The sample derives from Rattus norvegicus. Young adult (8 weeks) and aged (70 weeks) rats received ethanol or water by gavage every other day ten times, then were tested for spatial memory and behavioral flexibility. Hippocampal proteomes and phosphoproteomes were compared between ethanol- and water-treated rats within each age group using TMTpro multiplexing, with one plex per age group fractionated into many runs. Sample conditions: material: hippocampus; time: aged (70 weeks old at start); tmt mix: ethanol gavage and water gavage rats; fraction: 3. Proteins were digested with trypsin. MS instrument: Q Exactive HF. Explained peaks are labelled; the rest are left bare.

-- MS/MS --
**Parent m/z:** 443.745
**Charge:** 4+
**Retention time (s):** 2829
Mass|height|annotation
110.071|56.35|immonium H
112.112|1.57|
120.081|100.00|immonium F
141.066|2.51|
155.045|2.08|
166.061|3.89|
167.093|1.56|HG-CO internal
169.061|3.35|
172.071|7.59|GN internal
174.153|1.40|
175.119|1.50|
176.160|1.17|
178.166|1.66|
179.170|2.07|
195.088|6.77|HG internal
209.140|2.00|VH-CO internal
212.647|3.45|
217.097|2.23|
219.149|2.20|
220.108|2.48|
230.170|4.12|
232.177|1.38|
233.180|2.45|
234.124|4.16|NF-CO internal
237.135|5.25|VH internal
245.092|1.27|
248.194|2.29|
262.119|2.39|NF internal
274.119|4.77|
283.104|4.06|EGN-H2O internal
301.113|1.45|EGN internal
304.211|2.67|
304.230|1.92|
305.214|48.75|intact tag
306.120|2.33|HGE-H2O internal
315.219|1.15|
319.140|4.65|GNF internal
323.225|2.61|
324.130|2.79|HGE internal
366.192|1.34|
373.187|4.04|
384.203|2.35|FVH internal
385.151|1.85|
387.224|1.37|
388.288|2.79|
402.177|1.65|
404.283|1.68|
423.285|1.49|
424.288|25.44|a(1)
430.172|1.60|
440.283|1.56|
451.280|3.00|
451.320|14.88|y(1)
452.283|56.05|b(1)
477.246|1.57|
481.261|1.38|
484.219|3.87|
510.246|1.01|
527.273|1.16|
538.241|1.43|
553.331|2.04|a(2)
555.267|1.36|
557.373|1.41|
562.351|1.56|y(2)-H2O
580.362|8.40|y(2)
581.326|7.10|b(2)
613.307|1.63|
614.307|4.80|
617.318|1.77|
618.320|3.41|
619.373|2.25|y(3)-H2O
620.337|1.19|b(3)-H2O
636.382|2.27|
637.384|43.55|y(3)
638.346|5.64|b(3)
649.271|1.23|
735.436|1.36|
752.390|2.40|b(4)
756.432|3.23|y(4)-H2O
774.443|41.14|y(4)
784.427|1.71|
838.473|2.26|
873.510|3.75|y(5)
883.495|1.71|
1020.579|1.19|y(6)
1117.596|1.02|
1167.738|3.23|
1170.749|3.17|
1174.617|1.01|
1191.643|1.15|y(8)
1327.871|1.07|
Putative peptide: [+304.2071]-FEGNFVHGEK[+304.2071] [very strong]
Modified residues: a TMTpro tag on the N-terminus and a TMTpro tag on K10; Share of listed intensity explained: 79%; Cleavages seen: 9 of 9; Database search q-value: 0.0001; Order taken from the database: none